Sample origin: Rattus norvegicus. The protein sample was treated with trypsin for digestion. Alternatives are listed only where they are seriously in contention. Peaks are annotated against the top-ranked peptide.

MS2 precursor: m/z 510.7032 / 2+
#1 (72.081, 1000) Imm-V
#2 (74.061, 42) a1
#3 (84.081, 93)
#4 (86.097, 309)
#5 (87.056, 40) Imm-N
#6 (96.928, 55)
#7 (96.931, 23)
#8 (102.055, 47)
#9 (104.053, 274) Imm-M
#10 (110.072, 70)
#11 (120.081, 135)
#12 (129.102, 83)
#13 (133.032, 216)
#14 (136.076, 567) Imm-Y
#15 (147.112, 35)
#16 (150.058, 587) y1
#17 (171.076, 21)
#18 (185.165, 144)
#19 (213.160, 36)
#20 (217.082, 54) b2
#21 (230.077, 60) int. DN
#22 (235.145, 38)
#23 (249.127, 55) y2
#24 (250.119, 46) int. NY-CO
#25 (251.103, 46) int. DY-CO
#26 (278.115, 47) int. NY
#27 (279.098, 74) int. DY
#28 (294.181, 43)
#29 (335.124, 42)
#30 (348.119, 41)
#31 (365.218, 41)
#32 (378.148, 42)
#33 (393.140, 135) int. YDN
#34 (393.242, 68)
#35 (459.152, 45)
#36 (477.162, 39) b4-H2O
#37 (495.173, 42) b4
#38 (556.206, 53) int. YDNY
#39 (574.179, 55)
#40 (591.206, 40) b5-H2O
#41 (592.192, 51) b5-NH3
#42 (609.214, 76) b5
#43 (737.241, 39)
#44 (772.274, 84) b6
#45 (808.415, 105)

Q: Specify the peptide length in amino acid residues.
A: Its length is 8 residues.

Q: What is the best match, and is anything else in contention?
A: TDYDNYVM, 0.98

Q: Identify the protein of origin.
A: Alpha-2u globulin (Obp3, Q63213), residues 114 to 121 (other genes whose proteins hold it: 1).